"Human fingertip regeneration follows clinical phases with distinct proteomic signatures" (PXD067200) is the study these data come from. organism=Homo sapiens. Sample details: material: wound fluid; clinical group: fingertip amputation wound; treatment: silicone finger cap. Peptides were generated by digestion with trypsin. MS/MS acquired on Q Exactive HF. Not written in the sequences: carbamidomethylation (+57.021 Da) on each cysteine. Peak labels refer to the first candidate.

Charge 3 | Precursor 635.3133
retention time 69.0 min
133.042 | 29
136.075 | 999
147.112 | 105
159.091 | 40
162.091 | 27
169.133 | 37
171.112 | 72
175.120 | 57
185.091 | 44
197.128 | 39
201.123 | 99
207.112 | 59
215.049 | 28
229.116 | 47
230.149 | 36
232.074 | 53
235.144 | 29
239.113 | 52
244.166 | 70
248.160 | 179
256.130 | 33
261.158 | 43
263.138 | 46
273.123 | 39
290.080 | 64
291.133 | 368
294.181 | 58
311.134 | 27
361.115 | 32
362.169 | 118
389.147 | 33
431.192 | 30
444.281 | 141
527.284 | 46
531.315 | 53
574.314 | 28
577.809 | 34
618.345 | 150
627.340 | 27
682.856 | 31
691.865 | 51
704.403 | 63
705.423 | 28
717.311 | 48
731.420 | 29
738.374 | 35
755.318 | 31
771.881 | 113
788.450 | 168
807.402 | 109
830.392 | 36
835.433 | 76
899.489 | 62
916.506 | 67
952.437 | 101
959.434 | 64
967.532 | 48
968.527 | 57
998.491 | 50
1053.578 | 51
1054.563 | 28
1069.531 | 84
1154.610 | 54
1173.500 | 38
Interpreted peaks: 147.112 (y1 +K); 248.160 (y2 +T); 444.281 (y4 +PV); 531.315 (y5 +S); 618.345 (y6 +S); 731.420 (y7 +L); 788.450 (y8 +G); 916.506 (y9 +Q); 527.284 (y10++ +H); 1154.610 (y11 +T); 577.809 (y11++); 627.340 (y12++ +V); 691.865 (y13++ +E); 771.881 (y14++ +C); 807.402 (y15++ +A); 291.133 (b2 +(+27.99)-VY); 362.169 (b3 +A); 1173.500 (b10); 230.149 (y2-H2O); 899.489 (y9-NH3); 682.856 (y13-H2O++); 273.123 (b2-H2O); 263.138 (a2); 169.133 (int(PV-CO)); 171.112 (int(GL)); 185.091 (int(SP)); 197.128 (int(PV)); 201.123 (int(VT)); 229.116 (int(EV)); 232.074 (int(AC)); 239.113 (int(TH)); 290.080 (int(CE)); 361.115 (int(ACE)); 389.147 (int(CEV)); 133.042 (imm C(cam)); 136.075 (imm Y)
Match: (+27.99)-VYACEVTHQGLSSPVTK
Probability correct: 0.75
Measured neutral mass: 1902.918 Da